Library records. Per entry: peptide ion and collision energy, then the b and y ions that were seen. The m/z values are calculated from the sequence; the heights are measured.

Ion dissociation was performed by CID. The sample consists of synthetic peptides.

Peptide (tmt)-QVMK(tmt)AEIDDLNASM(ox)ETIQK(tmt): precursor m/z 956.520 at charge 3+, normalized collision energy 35
358.229 4 b(1)
376.276 33 y(1)
473.301 4 b(4)^2
504.334 30 y(2)
573.341 22 b(6)^2
588.338 4 b(3)
617.418 11 y(3)
629.883 4 b(7)^2
687.397 56 b(8)^2
690.374 4 y(10)^2
718.466 15 y(4)
744.910 100 b(9)^2
801.452 15 b(10)^2
805.401 7 y(12)^2
847.509 15 y(5)
858.474 41 b(11)^2
861.943 4 y(13)^2
893.992 52 b(12)^2
926.464 7 y(14)^2
937.508 30 b(13)^2
945.596 11 b(4)
994.544 7 y(6)
1011.026 4 b(14)^2
1075.547 19 b(15)^2
1081.576 15 y(7)
1126.071 15 b(16)^2
1140.611 7 y(16)^2
1145.675 7 b(6)
1152.613 7 y(8)
1182.613 15 b(17)^2
1246.642 19 b(18)^2
1255.666 4 y(18)^2
1266.656 4 y(9)
1373.786 4 b(8)
1379.740 11 y(10)
1488.813 4 b(9)
1494.767 7 y(11)

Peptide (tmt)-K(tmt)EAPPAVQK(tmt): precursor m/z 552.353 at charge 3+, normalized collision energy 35
252.671 1 y(2)^2
294.218 6 b(1)^2
302.205 3 y(3)^2
337.724 1 y(4)^2
358.739 68 b(2)^2
376.276 40 y(1)
386.250 22 y(5)^2
394.258 100 b(3)^2
434.776 99 y(6)^2
442.784 45 b(4)^2
470.295 8 y(7)^2
491.310 14 b(5)^2
504.334 48 y(2)
526.829 62 b(6)^2
534.816 45 y(8)^2
576.363 33 b(7)^2
587.428 7 b(1)
603.403 25 y(3)
640.392 18 b(8)^2
674.440 16 y(4)
716.471 16 b(2)
771.493 36 y(5)
787.508 51 b(3)
868.545 45 y(6)
884.561 2 b(4)
939.582 9 y(7)
1052.651 2 b(6)
1068.625 1 y(8)
1151.719 2 b(7)

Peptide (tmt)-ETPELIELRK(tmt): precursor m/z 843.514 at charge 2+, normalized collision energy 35
359.213 31 b(1)
376.276 47 y(1)
460.260 32 b(2)
500.839 10 y(6)^2
532.377 6 y(2)
557.313 2 b(3)
565.361 1 y(7)^2
613.887 19 y(8)^2
645.461 86 y(3)
655.880 15 b(9)^2
664.411 100 y(9)^2
686.356 34 b(4)
774.503 15 y(4)
799.440 19 b(5)
887.588 12 y(5)
912.524 18 b(6)
1000.672 29 y(6)
1041.567 62 b(7)
1129.714 3 y(7)
1154.651 4 b(8)
1226.767 68 y(8)
1310.752 19 b(9)
1327.815 26 y(9)

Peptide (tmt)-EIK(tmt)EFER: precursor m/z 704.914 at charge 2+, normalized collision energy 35
304.162 1 y(2)
359.213 23 b(1)
451.230 67 y(3)
469.269 4 y(5)^2
472.297 10 b(2)
479.802 17 b(4)^2
525.811 75 y(6)^2
553.337 12 b(5)^2
580.273 12 y(4)
617.858 94 b(6)^2
829.555 15 b(3)
937.530 18 y(5)
958.597 75 b(4)
1050.615 31 y(6)
1105.666 12 b(5)
1234.708 100 b(6)

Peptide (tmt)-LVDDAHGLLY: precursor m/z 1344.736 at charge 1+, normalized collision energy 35
442.323 2 b(2)
557.350 17 b(3)
602.330 2 y(5)
672.377 49 b(4)
673.367 4 y(6)
743.414 22 b(5)
788.394 3 y(7)
880.473 33 b(6)
903.421 3 y(8)
937.494 35 b(7)
1002.489 4 y(9)
1050.578 79 b(8)
1163.662 100 b(9)

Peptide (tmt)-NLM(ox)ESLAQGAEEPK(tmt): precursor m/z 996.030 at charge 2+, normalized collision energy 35
344.213 7 b(1)
376.276 9 y(1)
457.297 10 b(2)
473.328 100 y(2)
586.330 3 y(9)^2
602.371 19 y(3)
604.333 5 b(3)
733.375 4 b(4)
1004.528 10 b(7)
1058.568 27 y(8)
1132.587 17 b(8)
1171.652 9 y(9)
1189.608 5 b(9)
1258.684 18 y(10)
1260.646 12 b(10)
1387.727 8 y(11)
1389.688 18 b(11)
1518.731 44 b(12)
1534.762 4 y(12)
1615.783 1 b(13)
1647.846 2 y(13)

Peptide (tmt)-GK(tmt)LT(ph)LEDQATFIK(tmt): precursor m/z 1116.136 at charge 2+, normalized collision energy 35
376.276 16 y(1)
489.360 8 y(2)
636.428 9 y(3)
644.450 17 b(2)
648.354 2 b(7)^2
712.384 1 b(8)^2
737.476 11 y(4)
747.902 4 b(9)^2
757.534 13 b(3)
794.415 4 y(11)^2
798.426 4 b(10)^2
808.513 7 y(5)
871.960 12 b(11)^2
928.502 100 b(12)^2
936.572 48 y(6)
938.548 2 b(4)
973.044 6 y(12)^2
1051.632 25 b(5)
1180.674 20 b(6)
1293.725 31 y(9)
1295.701 30 b(7)
1423.760 3 b(8)
1474.739 2 y(10)
1587.823 1 y(11)
1742.913 3 b(11)
1855.997 6 b(12)

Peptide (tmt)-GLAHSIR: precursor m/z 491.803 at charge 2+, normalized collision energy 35
175.119 38 y(1)
287.192 13 b(1)
288.203 11 y(2)
292.169 5 y(5)^2
304.690 23 b(4)^2
348.206 60 b(5)^2
375.235 16 y(3)
400.276 34 b(2)
404.748 14 b(6)^2
471.313 100 b(3)
512.294 17 y(4)
583.331 16 y(5)
608.372 19 b(4)
695.404 30 b(5)
696.415 17 y(6)
808.488 27 b(6)

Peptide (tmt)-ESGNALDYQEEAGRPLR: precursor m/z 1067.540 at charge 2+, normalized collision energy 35
359.213 2 b(1)
385.256 3 y(3)
446.245 2 b(2)
503.266 1 b(3)
609.815 7 y(10)^2
617.309 7 b(4)
669.415 7 y(6)
688.346 8 b(5)
798.458 5 y(7)
801.430 8 b(6)
816.410 1 y(14)^2
844.921 3 y(15)^2
875.416 5 b(14)^2
888.437 34 y(16)^2
916.457 100 b(7)
927.501 2 y(8)
980.484 13 b(16)^2
1079.521 3 b(8)
1207.579 4 b(9)
1218.623 61 y(10)
1333.650 2 y(11)
1336.622 8 b(10)
1465.664 8 b(11)
1517.771 1 y(13)
1536.702 1 b(12)
1749.824 4 b(14)
1959.961 3 b(16)